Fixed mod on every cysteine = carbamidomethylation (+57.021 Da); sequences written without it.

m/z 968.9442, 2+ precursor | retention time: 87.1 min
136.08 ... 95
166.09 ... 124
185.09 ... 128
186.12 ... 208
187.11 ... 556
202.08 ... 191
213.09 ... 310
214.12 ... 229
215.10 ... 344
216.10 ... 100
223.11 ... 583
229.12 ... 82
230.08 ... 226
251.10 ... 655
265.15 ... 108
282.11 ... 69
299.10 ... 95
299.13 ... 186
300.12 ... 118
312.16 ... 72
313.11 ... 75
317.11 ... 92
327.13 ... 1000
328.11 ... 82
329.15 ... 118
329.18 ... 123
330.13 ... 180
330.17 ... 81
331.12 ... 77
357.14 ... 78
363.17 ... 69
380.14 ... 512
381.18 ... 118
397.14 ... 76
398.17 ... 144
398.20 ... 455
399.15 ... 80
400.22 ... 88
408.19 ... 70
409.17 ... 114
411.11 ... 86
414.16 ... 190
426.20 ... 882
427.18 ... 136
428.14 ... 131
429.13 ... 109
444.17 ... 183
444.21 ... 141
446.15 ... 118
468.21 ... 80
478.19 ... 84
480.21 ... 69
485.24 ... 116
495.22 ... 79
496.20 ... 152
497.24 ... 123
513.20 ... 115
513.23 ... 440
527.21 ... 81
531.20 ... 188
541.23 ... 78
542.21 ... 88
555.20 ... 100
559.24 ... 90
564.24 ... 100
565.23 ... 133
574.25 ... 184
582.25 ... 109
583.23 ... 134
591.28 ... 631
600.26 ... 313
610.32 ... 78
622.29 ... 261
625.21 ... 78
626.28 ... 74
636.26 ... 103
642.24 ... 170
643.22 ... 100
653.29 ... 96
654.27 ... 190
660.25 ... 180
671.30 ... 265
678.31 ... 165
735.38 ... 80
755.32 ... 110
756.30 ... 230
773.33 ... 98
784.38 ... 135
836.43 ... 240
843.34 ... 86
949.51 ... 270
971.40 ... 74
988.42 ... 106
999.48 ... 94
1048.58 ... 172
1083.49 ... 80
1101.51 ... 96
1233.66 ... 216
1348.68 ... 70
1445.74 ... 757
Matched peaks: 166.09 -> y_1 +F; 265.15 -> y_2 +V; 591.28 -> y_5 +PDN; 678.31 -> y_6 +S; 215.10 -> b_2 +DV; 330.13 -> b_3 +D; 444.17 -> b_4 +N; 531.20 -> b_5 +S; 660.25 -> b_6 +E; 773.33 -> b_7 +L; 988.42 -> b_9 +SQ; 1101.51 -> b_10 +I; 574.25 -> y_5-NH3; 513.20 -> b_5-H2O; 642.24 -> b_6-H2O; 643.22 -> b_6-NH3; 755.32 -> b_7-H2O; 756.30 -> b_7-NH3; 843.34 -> b_8-NH3; 971.40 -> b_9-NH3; 1083.49 -> b_10-H2O; 187.11 -> a_2; 282.11 -> int SPD-H2O; 299.10 -> int DNS-H2O; 300.12 -> int SPD; 312.16 -> int SEL-H2O; 313.11 -> int NSE-H2O; 317.11 -> int DNS; 327.13 -> int PDN; 329.15 -> int VDN; 329.18 -> int LSQ; 330.17 -> int SEL; 331.12 -> int NSE; 400.22 -> int SQIA; 414.16 -> int SPDN; 426.20 -> int PDNV; 444.21 -> int NSEL; 446.15 -> int DNSE
Candidates:
1) DVDNSELSQIASSPDNVF (confidence 0.99)
Monoisotopic mass: 1935.8698 Da | Explained intensity: 41% | Backbone bonds with an ion: 12 of 17 | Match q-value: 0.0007 | Precursor neutral mass: 1935.874 Da | Peptide ends: one end was not made by the enzyme | Order not fixed by the main ion series: D1-V2, S8-Q9, A11-S12, P14-N16

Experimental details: The enzyme used for digestion was trypsin. Acquisition instrument: Q Exactive.